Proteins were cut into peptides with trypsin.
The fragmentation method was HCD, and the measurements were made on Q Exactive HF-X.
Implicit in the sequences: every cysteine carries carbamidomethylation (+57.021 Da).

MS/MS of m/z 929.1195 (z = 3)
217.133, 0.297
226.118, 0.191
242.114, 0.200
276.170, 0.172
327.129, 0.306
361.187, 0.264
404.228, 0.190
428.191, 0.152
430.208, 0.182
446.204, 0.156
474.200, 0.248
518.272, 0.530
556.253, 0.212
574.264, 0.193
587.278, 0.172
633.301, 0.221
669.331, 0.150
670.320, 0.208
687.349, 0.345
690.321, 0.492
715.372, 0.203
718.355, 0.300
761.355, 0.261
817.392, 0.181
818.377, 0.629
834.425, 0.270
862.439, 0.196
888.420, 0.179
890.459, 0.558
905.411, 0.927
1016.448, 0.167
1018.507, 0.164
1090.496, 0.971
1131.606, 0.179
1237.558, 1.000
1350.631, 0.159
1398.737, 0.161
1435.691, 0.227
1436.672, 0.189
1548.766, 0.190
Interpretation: SGPFGQIFKPDNFIFGQSGAGN(deam)NWAK (fairly confident, 85%) / SGPFGQIFKPDNFIFGQSGAGNN(deam)WAK (doubtful, 10%)
Positional isomers that this scan does not fully resolve.
Modified residues: deamidation on N22 | Chemical formula: C129H181N33O37 | Monoisotopic mass: 2784.3296 Da | Error: +2.5 ppm | Matched intensity: 78% | Bonds covered: 15 of 25 | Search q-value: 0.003 | Measured neutral mass: 2784.337 Da | Order not shown by the fragments: S1-P3, F4-G5, K9-F13, G16-Q17, W24-K26
Peak assignments (first sequence):
b3	242.114
int(FK)	276.170
int(PDN)	327.129
y3	404.228
b5-H2O	428.191
int(PFGQ)	430.208
b5	446.204
int(PDNF)	474.200
y4	518.272
b6-H2O	556.253
b6	574.264
int(PDNFI)	587.278
y5	633.301
b7-H2O	669.331
b7-NH3	670.320
b7	687.349
y6	690.321
b13++	718.355
y7	761.355
b8-NH3	817.392
y8	818.377
b8	834.425
y9	905.411
y10-NH3	1016.448
y11	1090.496
y12	1237.558
y13	1350.631
b13	1435.691
b14	1548.766